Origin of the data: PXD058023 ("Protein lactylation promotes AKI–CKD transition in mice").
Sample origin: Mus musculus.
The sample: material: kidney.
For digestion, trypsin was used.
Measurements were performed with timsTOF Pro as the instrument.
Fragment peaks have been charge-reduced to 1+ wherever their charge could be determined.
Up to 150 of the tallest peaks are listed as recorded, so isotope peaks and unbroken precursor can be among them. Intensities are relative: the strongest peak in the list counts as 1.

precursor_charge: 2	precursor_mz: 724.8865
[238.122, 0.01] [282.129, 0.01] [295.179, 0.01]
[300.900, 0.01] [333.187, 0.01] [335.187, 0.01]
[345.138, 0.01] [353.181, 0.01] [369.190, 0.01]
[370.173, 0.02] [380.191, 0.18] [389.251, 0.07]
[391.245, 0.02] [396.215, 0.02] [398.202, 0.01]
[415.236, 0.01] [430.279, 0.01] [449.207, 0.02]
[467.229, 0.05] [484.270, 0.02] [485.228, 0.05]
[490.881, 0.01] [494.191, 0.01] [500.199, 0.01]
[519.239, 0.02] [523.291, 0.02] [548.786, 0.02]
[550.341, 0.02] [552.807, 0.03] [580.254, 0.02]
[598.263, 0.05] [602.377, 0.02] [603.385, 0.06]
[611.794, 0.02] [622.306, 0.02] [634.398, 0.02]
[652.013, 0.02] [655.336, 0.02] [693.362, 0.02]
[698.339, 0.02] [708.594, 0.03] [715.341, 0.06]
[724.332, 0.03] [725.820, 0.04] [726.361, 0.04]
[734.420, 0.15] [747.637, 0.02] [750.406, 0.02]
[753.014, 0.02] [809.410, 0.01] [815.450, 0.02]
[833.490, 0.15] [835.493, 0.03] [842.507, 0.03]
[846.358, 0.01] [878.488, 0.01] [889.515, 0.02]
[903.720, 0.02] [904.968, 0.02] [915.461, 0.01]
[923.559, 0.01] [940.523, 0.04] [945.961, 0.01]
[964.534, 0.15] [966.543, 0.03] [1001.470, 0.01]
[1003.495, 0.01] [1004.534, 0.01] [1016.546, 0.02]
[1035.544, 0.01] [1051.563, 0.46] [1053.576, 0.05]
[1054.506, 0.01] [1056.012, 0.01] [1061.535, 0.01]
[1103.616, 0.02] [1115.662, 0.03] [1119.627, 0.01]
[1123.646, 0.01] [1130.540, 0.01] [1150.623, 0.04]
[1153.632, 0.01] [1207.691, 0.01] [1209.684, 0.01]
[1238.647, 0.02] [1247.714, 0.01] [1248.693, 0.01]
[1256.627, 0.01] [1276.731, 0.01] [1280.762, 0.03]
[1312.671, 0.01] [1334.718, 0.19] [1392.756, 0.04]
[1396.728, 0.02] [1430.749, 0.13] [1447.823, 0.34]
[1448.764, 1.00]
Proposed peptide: GGPSVSMVMK[+86.0368]TLR, 90%
Modifications: hydroxyisobutyrylation on K10; Calculated mass: 1447.7527 Da; Mass error: +4.0 ppm; Cleavages seen: 8 of 12; Species: Mus musculus
Fragment annotation:
m/z 380.191: b5-18
m/z 389.251: y3
m/z 398.202: b5
m/z 467.229: b6-18
m/z 485.228: b6
m/z 598.263: b7-18
m/z 603.385: y4
m/z 715.341: b8
m/z 734.420: y5
m/z 833.490: y6
m/z 964.534: y7
m/z 1051.563: y8
m/z 1150.623: y9
m/z 1256.627: b12-18
m/z 1334.718: y11
m/z 1448.764: precursor